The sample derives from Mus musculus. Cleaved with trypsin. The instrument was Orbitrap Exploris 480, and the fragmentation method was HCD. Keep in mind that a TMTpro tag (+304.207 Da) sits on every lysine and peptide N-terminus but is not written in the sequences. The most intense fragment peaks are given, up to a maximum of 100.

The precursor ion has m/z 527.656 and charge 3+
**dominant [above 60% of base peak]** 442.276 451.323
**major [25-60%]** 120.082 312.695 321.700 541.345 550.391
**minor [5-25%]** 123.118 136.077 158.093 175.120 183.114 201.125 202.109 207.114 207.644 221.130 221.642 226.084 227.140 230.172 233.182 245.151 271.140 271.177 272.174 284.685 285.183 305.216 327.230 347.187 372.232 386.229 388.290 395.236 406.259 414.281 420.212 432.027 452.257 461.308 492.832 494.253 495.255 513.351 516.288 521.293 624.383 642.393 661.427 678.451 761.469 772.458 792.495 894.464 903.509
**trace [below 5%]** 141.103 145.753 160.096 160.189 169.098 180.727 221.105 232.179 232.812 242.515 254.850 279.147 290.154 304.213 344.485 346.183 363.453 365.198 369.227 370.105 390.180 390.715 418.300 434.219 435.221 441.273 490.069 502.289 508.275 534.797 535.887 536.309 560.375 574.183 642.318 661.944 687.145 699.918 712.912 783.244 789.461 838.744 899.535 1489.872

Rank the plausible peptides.
HVTFNQVK
Certainty: 99%

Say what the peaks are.
120.08: immonium F, 183.11: internal VT-H2O, 201.13: internal VT, 221.64: b1 2+, 271.18: b2 2+, 305.22: whole tag, 312.70: b3-H2O 2+, 321.70: b3 2+, 386.23: b4-H2O 2+, 390.18: internal FNQ, 395.24: b4 2+, 414.28: a1, 442.28: b1, 451.32: y1, 452.26: b5 2+, 513.35: a2, 516.29: b6 2+, 541.35: b2, 550.39: y2, 624.38: b3-H2O, 642.39: b3, 661.43: y3-NH3, 678.45: y3, 761.47: a4, 789.46: b4, 792.50: y4, 903.51: b5